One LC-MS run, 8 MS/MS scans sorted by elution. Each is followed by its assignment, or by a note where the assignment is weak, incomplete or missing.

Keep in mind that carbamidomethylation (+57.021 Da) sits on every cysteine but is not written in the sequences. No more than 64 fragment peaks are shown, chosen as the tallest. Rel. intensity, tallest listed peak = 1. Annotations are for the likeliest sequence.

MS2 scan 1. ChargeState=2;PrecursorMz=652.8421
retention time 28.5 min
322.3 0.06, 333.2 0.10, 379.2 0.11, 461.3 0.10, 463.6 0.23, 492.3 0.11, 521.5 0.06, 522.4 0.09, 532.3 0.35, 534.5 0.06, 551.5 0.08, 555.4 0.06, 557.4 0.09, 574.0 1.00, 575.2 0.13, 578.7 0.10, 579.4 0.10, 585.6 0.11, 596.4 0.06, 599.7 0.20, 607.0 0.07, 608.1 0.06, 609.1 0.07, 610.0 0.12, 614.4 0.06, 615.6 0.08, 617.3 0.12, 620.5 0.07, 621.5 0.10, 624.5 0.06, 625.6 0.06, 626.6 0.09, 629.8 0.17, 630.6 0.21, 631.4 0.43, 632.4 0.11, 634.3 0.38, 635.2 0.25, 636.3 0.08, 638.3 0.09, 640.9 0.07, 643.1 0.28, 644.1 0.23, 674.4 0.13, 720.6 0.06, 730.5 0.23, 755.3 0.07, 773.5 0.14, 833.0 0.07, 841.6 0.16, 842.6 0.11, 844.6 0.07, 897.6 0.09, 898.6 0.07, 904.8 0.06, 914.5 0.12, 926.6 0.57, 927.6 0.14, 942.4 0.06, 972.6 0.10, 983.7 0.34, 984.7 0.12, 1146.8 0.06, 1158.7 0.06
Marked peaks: 333.2: y3 +N[Deamidated]AK | 461.3: y4 +Q | 532.3: y5 +A | 631.4: y6 +V | 730.5: y7 +V | 926.6: y9 +PV | 983.7: y10 +G | 492.3: y10^2 | 1146.8: y11 +Y | 574.0: y11^2 | 322.3: b3 +SAY | 379.2: b4 +G | 575.2: b6 +PV | 674.4: b7 +V | 773.5: b8 +V | 844.6: b9 +A | 972.6: b10 +Q | 1158.7: b12 +N[Deamidated]A | 614.4: y6-NH3 | 557.4: b6-H2O | 632.4: y6 isotope | 927.6: y9 isotope | 984.7: y10 isotope
Candidate: SAYGPVVVAQN[Deamidated]AK - good, 85%

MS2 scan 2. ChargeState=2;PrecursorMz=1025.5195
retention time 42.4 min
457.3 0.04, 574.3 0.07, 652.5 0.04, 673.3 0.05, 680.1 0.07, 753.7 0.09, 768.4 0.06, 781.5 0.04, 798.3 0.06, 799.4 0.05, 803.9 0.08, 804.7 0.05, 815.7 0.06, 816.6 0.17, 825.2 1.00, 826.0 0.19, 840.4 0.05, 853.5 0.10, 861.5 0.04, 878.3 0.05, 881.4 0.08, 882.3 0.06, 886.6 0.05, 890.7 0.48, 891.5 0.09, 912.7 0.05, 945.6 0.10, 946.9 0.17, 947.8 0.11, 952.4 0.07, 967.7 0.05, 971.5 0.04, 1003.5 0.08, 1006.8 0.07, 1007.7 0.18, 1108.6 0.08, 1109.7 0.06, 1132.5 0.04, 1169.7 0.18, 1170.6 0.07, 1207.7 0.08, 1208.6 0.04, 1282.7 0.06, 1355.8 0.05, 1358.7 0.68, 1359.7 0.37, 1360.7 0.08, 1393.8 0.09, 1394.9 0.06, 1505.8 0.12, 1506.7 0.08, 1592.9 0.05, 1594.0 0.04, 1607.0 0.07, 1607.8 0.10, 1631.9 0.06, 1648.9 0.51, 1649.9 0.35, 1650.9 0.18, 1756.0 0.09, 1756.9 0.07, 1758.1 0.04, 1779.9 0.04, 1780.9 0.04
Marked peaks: 457.3: y3 +YFK | 945.6: y7 | 1108.6: y8 +Y | 1207.7: y9 +V | 1393.8: y11 +GE | 1648.9: y14 +PGT | 825.2: y14^2 | 1779.9: y15 +M | 890.7: y15^2 | 1592.9: b15 | 1756.0: b16 +Y | 781.5: y6-NH3 | 1631.9: y14-NH3 | 1109.7: y8 isotope | 1208.6: y9 isotope | 1394.9: y11 isotope | 1594.0: b15 isotope | 1649.9: y14 isotope | 1756.9: b16 isotope | 1780.9: y15 isotope
Candidate: GVIMPGTGEVYFRNAYFK isolated at M+1 - firm, 99%

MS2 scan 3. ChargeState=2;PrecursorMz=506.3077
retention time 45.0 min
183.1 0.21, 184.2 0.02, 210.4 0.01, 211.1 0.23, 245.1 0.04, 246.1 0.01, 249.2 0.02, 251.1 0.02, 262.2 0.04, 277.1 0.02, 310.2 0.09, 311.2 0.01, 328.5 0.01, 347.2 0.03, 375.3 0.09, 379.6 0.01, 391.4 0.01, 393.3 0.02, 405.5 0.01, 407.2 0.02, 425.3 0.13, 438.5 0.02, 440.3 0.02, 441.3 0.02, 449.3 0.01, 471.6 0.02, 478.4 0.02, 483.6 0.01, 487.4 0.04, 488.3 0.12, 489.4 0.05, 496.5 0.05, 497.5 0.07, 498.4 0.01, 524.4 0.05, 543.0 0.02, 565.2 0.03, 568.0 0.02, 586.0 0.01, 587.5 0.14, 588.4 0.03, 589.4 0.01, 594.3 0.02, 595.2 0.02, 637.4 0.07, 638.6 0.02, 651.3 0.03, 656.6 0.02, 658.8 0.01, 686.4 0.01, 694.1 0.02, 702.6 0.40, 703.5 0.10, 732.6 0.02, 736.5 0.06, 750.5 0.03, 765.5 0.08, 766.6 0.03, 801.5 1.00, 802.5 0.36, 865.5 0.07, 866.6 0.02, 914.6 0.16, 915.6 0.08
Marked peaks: 262.2: y2 +DK | 375.3: y3 +L | 488.3: y4 +I | 587.5: y5 +V | 702.6: y6 +D | 801.5: y7 +V | 914.6: y8 +L | 211.1: b2 +PL | 310.2: b3 +V | 425.3: b4 +D | 524.4: b5 +V | 637.4: b6 +I | 750.5: b7 +L | 865.5: b8 +D | 245.1: y2-NH3 | 407.2: b4-H2O | 732.6: b7-H2O | 183.1: a2 | 497.5: precursor-H2O^2 | 489.4: y4 isotope | 588.4: y5 isotope | 638.6: b6 isotope | 703.5: y6 isotope | 802.5: y7 isotope | 866.6: b8 isotope | 915.6: y8 isotope
Candidate: PLVDVILDK - firm, 99%

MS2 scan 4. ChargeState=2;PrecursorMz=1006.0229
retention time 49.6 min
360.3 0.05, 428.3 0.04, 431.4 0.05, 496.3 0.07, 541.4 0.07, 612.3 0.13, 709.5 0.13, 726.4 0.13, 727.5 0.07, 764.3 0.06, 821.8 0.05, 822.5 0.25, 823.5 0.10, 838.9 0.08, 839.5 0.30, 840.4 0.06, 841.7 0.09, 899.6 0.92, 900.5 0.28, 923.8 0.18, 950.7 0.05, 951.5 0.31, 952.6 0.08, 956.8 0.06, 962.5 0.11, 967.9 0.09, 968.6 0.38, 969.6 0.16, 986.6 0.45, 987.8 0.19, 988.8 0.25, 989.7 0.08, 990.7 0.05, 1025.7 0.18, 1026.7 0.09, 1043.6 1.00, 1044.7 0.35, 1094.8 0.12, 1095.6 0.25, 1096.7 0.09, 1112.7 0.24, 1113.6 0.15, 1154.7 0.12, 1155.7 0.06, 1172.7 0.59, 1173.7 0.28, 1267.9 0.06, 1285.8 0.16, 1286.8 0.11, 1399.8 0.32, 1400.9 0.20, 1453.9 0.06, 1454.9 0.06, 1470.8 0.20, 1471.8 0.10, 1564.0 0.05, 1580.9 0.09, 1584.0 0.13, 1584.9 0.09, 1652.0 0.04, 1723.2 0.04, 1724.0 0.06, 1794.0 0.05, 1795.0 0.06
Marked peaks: 360.3: y4 | 431.4: y5 +A | 899.6: y9 | 986.6: y10 +S | 1043.6: y11 +G | 1172.7: y12 +E | 1285.8: y13 +L | 1399.8: y14 +N | 1470.8: y15 +A | 1584.0: y16 +L | 428.3: b5 | 541.4: b6 +L | 612.3: b7 +A | 726.4: b8 +N | 839.5: b9 +L | 968.6: b10 +E | 1025.7: b11 +G | 1112.7: b12 +S | 1580.9: b16 | 1652.0: b17 +A | 1794.0: b19 +AA | 1154.7: y12-H2O | 1453.9: y15-NH3 | 709.5: b8-NH3 | 822.5: b9-NH3 | 950.7: b10-H2O | 951.5: b10-NH3 | 1095.6: b12-NH3 | 727.5: b8 isotope | 823.5: b9-NH3 isotope | 840.4: b9 isotope | 900.5: y9 isotope | 952.6: b10-NH3 isotope | 987.8: y10 isotope | 1026.7: b11 isotope | 1044.7: y11 isotope | 1096.7: b12-NH3 isotope | 1113.6: b12 isotope | 1173.7: y12 isotope | 1286.8: y13 isotope | 1400.9: y14 isotope | 1454.9: y15-NH3 isotope | 1471.8: y15 isotope | 1584.9: y16 isotope | 1795.0: b19 isotope
Candidate: GAEAVLANLEGSPEEIAAAAK - firm, 99%

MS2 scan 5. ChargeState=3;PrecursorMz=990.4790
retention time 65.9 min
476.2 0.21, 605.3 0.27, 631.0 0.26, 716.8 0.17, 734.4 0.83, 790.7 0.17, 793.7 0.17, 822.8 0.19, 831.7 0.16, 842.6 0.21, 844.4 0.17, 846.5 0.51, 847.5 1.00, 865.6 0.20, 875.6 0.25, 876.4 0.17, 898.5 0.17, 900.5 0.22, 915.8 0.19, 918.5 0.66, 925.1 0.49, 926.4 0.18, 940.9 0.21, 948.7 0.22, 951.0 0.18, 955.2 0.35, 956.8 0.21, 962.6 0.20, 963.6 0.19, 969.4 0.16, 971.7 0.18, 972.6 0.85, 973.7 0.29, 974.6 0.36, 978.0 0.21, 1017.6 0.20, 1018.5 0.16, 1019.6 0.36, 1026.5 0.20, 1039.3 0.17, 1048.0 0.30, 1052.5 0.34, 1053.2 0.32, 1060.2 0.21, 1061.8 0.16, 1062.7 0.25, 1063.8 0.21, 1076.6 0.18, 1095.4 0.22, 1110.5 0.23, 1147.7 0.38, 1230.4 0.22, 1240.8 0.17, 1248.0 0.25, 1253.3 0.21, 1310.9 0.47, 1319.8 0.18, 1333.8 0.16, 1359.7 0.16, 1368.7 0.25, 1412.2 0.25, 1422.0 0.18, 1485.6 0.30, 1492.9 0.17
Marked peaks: 476.2: y4 | 605.3: y5 +E | 734.4: y6 +E | 847.5: y7 +I | 918.5: y8 +A | 1019.6: y9 +T | 1147.7: y10 +Q | 631.0: y11^2 +I | 925.1: y16^2 | 1048.0: y18^2 +VF | 1319.8: y24^2 | 875.6: b9 | 974.6: b10 +V | 1026.5: b19^2 | 1368.7: b25^2 | 1412.2: b26^2 +S | 900.5: y8-H2O | 1253.3: y23-H2O^2 | 846.5: b16-H2O^2 | 1017.6: b19-H2O^2 | 1053.2: b20-H2O^2 | 1359.7: b25-H2O^2 | 876.4: b9 isotope
Candidate: AFIN[Deamidated]GNTGVVFGEWSEIQTAIEENQSK - fair, 75%; else AFINGN[Deamidated]TGVVFGEWSEIQTAIEENQSK - speculative, 15%

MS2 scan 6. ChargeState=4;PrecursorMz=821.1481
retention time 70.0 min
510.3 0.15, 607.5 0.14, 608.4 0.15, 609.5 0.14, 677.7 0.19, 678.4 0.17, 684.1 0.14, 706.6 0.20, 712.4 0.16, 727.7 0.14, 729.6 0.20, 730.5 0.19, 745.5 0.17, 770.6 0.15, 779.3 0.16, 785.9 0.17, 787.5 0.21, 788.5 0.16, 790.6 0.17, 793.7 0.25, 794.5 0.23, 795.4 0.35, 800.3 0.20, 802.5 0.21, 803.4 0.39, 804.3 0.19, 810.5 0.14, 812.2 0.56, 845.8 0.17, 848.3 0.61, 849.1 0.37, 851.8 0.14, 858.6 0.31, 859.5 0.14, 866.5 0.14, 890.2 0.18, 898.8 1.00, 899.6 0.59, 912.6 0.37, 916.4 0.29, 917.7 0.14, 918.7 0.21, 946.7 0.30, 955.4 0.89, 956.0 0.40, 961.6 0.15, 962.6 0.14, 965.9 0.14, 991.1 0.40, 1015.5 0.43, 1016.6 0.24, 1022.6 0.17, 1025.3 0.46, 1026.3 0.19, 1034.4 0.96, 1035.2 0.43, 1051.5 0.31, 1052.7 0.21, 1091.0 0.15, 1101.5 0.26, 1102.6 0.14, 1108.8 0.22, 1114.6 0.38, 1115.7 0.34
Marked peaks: 848.3: y15^2 | 898.8: y16^2 +T | 991.1: y18^2 +AL | 1034.4: y19^2 +S | 1091.0: y20^2 +I | 1101.5: b10 | 712.4: b7-NH3 | 1102.6: b10 isotope
Candidate: ATDLQSIQDEISALTDEIDGISNRTEFN[Deamidated]GK - fair, 65%; else ATDLQSIQDEISALTDEIDGISN[Deamidated]RTEFNGK - speculative, 10%

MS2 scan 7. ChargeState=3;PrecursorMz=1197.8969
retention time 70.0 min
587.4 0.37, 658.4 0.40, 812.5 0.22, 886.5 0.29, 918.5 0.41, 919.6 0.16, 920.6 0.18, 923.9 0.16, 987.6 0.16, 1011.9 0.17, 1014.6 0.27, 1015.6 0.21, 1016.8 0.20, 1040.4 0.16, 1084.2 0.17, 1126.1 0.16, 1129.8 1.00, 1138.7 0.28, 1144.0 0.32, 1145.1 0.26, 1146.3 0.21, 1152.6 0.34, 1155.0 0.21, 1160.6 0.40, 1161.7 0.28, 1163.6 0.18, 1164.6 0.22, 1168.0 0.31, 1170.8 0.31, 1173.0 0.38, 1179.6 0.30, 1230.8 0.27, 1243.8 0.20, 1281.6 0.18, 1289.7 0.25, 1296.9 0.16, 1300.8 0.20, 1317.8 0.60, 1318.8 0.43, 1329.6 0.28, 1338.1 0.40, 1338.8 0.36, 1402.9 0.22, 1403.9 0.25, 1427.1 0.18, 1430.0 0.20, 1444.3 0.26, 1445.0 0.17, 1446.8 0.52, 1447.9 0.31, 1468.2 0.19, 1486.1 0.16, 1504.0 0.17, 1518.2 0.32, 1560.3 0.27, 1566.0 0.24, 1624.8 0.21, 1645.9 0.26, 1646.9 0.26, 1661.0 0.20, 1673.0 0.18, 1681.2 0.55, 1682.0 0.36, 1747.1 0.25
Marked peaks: 587.4: y5 | 658.4: y6 +A | 886.5: y8 +DI | 1014.6: y9 +Q | 1230.8: y11 +TD | 1317.8: y12 +S | 1446.8: y13 +E | 1661.0: y15 +TL | 923.9: y17^2 +AN[Deamidated] | 1152.6: y21^2 | 1338.1: y24^2 +NQQ | 918.5: b8 | 1160.6: b10 +NQ | 1289.7: b23^2 | 1560.3: b28^2 | 1681.2: b30^2 +QI | 919.6: b8 isotope | 1015.6: y9 isotope | 1161.7: b10 isotope | 1318.8: y12 isotope | 1447.9: y13 isotope
Candidate: M[Oxidation]SDLLQDVNQQLDQTAN[Deamidated]TLESTDQDIANQIRG - speculative, 35%; else M[Oxidation]SDLLQDVNQQLDQ[Deamidated]TANTLESTDQDIANQIRG - speculative, 30%; else M[Oxidation]SDLLQDVNQQ[Deamidated]LDQTANTLESTDQDIANQIRG - speculative, 10%; else M[Oxidation]SDLLQDVN[Deamidated]QQLDQTANTLESTDQDIANQIRG - speculative, 5%

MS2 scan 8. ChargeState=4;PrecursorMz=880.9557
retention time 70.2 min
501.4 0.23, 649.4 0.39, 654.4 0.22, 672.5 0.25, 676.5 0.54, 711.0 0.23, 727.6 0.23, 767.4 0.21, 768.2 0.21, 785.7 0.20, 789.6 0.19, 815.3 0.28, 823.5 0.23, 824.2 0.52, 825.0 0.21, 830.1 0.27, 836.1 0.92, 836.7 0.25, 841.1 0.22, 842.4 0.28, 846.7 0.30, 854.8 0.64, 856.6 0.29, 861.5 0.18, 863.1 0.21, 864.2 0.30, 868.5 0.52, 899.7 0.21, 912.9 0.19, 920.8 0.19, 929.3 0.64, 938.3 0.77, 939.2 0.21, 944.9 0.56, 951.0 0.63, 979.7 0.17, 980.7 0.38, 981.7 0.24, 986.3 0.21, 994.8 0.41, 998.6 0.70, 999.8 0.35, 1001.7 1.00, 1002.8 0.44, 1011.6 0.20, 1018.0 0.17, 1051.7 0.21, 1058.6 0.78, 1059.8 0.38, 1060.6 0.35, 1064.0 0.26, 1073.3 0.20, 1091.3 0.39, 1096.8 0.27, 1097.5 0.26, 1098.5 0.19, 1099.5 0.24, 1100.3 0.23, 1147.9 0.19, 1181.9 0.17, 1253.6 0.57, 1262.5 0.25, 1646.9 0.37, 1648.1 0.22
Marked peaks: 676.5: y6 | 789.6: y7 +I | 1001.7: y9 +PD | 501.4: y9^2 | 1058.6: y10 +G | 938.3: y18^2 | 994.8: y19^2 +I | 1099.5: y21^2 +PI | 1262.5: y24^2 +PNN | 672.5: b7 | 899.7: b9 +LN | 998.6: b10 +V | 711.0: b14^2 | 1181.9: b23^2 | 654.4: b7-H2O | 980.7: b10-H2O | 767.4: b8-H2O or b15^2 | 981.7: b10-H2O isotope | 999.8: b10 isotope | 1059.8: y10 isotope
Candidate: ITVSN[Deamidated]GVLNVPNNPIIPFIEGDGTGPDIWNAASK - fair, 75%

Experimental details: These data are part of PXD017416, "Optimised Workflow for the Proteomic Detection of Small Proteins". Organism: Bacillus subtilis subsp. subtilis str. 168. Proteolysis: trypsin. Fragment ions were generated by CID. Fragments were measured at unit resolution, so match them within 0.5 m/z.